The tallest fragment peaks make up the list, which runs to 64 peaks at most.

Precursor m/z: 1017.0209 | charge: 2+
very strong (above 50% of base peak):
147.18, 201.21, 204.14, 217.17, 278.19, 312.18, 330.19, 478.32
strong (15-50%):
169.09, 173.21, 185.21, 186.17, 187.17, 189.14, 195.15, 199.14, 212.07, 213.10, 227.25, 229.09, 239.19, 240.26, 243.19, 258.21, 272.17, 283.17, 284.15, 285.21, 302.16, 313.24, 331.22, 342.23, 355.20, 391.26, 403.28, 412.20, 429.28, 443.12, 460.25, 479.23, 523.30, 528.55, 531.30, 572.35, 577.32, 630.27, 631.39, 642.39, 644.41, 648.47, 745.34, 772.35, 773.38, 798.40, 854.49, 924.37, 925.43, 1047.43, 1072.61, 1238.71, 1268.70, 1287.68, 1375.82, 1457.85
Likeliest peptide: DTIVETHGAFNTVAVSLMK
Estimated confidence: 99%
Modifications: none; Precursor error: -1.3 ppm; Share of listed intensity explained: 45%; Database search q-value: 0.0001; Taxon: Apis mellifera; Measured neutral mass: 2032.027 Da; Order taken from the database: D1-T2, E5-A9, F10-V13
Peak identities: 312.18 [b3-H2O+], 278.19 [y2+], 478.32 [y4+], 330.19 [b3+], 147.18 [y1+], 217.17 [b2+], 429.28 [b4+], 391.26 [y3+], 631.39 [a6+ or y6-NH3+], 648.47 [y6+], 479.23 [y4+ iso1], 302.16 [a3+], 189.14 [a2+], 1457.85 [y14-H2O+], 577.32 [y5+], 199.14 [b2-H2O+], 642.39 [b6-NH3+], 924.37 [b9+], 1268.70 [b12-H2O+], 460.25 [y4-H2O+]

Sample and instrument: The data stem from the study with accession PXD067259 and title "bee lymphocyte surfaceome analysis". Source species: Apis mellifera. Conditions of this sample: material: hemocytes; extract: cell-surface tryptic shaving peptides. Proteins were cut into peptides with trypsin. The instrument in this experiment was Orbitrap Exploris 240; ions were fragmented by HCD. MS2 resolution: low (0.5 m/z tolerance).